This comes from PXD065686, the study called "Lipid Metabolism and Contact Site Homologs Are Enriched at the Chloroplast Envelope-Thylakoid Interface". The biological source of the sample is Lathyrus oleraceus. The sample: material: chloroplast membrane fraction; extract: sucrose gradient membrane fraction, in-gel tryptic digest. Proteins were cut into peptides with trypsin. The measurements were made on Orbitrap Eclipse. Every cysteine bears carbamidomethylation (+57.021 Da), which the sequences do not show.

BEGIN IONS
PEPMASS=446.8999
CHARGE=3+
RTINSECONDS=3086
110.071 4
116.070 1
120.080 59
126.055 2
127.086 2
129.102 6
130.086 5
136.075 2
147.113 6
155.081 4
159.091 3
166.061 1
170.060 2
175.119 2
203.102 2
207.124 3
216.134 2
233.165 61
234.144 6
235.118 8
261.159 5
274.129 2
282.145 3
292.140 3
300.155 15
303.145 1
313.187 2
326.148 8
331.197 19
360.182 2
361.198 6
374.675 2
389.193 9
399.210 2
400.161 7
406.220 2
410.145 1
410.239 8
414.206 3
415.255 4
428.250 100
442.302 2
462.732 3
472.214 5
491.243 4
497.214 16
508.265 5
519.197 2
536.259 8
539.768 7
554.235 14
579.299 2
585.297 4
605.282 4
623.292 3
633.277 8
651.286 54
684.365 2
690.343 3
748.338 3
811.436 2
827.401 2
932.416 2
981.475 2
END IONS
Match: FIPGPHFDPPSK
Assignment confidence: secure
Not ruled out: nothing close
Monoisotopic mass: 1337.6768 Da; Precursor mass error: +0.8 ppm; Protein's organism: Pisum sativum; Order not fixed by the main ion series: F1-I2, F7-D8
Explained peaks: {"y4+": 428.250, "a2+": 233.165, "immonium F": 120.080, "int. PGPHFD": 651.286, "y3+": 331.197, "int. PHFD": 497.214, "int. PGPH": 389.193, "int. PGPHF": 536.259, "y4-H2O+": 410.239, "int. PH": 235.118, "int. HFD": 400.161, "y10++": 539.768, "y1+": 147.113, "y1-H2O+": 129.102, "y2+": 234.144, "b2+": 261.159, "y1-NH3+": 130.086, "int. PG": 155.081, "y9++": 491.243, "immonium H": 110.071, "y6+": 690.343, "int. PH-CO": 207.124, "int. PPS": 282.145, "y8++": 462.732, "y7++": 414.206, "int. GPH": 292.140, "y2-H2O+": 216.134, "y3-H2O+": 313.187, "int. PG-CO": 127.086, "y10+++": 360.182, "y7+": 827.401, "y9+": 981.475}